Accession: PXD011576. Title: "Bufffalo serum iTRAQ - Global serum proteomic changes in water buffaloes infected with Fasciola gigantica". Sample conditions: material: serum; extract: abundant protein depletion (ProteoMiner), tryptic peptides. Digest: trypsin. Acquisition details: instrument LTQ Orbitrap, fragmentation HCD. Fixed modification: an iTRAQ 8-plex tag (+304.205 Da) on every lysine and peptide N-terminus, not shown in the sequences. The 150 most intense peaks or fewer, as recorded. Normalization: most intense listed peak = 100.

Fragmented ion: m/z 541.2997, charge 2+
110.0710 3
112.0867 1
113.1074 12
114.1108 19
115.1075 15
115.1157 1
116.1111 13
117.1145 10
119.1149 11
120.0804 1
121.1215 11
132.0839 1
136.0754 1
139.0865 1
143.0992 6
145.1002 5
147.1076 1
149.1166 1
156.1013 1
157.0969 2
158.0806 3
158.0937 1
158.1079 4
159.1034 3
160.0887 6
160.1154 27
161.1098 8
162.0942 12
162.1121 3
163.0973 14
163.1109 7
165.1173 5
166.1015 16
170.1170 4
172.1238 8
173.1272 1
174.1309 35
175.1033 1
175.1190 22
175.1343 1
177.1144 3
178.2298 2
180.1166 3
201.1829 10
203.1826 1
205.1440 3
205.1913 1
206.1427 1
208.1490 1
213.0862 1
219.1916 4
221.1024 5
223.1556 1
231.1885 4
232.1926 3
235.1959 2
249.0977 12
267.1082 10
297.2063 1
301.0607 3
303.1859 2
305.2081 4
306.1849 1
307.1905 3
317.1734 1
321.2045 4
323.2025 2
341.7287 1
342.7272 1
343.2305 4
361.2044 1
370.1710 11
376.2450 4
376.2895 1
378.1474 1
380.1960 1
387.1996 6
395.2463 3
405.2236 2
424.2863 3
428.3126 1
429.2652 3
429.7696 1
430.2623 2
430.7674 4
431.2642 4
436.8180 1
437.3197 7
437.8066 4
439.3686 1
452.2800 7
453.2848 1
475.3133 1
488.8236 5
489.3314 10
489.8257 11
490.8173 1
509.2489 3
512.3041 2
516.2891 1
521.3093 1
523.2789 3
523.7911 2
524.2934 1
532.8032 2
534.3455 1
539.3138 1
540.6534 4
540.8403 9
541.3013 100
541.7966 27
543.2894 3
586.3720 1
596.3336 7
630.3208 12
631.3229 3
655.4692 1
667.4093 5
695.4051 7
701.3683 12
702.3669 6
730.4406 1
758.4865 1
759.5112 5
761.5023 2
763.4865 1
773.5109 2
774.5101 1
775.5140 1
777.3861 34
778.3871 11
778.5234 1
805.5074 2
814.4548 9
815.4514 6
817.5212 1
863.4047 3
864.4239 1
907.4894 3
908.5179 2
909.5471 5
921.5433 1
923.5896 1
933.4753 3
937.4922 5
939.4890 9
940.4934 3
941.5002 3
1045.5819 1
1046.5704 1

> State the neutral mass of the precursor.
A neutral mass of 1080.585 Da follows from (m/z − 1.00728) × 2.

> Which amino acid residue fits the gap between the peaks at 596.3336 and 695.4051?
The peaks are 99.0715 apart, matching valine (V) with residue mass 99.0684.

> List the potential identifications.
FSGVPDR, strong

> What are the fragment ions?
112.0867	imm R-NH3
113.1074	tag reporter
114.1108	tag reporter
115.1075	tag reporter
115.1157	tag reporter
116.1111	tag reporter
117.1145	tag reporter
119.1149	tag reporter
121.1215	tag reporter
158.0937	y1-NH3
175.1190	y1
370.1710	y3-NH3
387.1996	y3
424.2863	a1
452.2800	b1
453.2848	b1 isotope
539.3138	b2
541.3013	precursor^2+
543.2894	y5
596.3336	b3
630.3208	y6
631.3229	y6 isotope
667.4093	a4
695.4051	b4
907.4894	b6

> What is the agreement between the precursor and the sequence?
The mass error is -2.0 ppm, as the calculated m/z is 541.3008.

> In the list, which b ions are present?
b1, b2, b3, b4 and b6.

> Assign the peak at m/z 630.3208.
m/z 630.3208 represents y6, namely the last 6 residues (SGVPDR), charge 1+.